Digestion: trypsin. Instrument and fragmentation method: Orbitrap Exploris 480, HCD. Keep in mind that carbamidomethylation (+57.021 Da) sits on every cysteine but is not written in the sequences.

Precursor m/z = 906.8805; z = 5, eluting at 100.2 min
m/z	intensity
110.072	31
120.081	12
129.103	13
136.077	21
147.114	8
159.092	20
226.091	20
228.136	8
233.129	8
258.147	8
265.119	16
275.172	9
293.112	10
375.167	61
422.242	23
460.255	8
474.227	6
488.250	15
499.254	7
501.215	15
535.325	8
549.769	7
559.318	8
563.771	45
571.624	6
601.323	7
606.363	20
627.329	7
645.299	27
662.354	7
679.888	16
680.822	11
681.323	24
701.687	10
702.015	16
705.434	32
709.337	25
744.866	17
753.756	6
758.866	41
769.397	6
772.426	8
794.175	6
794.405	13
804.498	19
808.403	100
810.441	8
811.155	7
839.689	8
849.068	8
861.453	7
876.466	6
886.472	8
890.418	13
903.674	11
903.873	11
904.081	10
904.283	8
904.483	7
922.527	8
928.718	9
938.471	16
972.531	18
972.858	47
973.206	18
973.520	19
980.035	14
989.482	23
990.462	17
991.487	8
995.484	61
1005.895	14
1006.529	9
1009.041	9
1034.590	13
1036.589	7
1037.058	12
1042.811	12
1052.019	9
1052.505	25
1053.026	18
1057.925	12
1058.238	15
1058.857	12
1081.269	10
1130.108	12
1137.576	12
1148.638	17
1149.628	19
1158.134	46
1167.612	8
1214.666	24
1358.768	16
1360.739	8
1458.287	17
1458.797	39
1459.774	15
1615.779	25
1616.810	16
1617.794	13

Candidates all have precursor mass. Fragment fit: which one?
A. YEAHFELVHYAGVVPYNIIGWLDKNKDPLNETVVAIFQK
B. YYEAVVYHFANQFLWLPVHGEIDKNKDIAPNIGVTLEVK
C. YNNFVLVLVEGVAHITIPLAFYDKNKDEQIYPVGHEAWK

YEAHFELVHYAGVVPYNIIGWLDKNKDPLNETVVAIFQK, candidate A.

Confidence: 0.99
What each peak is:
110.072	immonium H
120.081	immonium F
129.103	y1-H2O+
136.077	immonium Y
147.114	y1+
159.092	immonium W
228.136	int NI
258.147	y2-NH3+
265.119	a2+
275.172	y2+
293.112	b2+
375.167	int PYN
422.242	y3+
460.255	int AIFQ
488.250	int PYNI
501.215	b4+
535.325	y4+
563.771	b9++
571.624	b15+++
606.363	y5+
645.299	b10++
679.888	y12++
680.822	b11++
701.687	b18+++
702.015	b18+++ isotope
705.434	y6+
709.337	b12++
758.866	b13++
772.426	y20+++
804.498	y7+
808.403	b14++
890.418	b7+
922.527	y16++
938.471	b16++
972.531	y25+++
972.858	y25+++ isotope
980.035	y17++
989.482	b8+
995.484	b17++
1034.590	y9+
1036.589	y18++
1052.019	b18++
1081.269	y29+++
1148.638	y10+
1149.628	y20-NH3++
1158.134	y20++
1214.666	y21++
1358.768	y12+
1458.287	y25++
1458.797	y25++ isotope
1615.779	b14+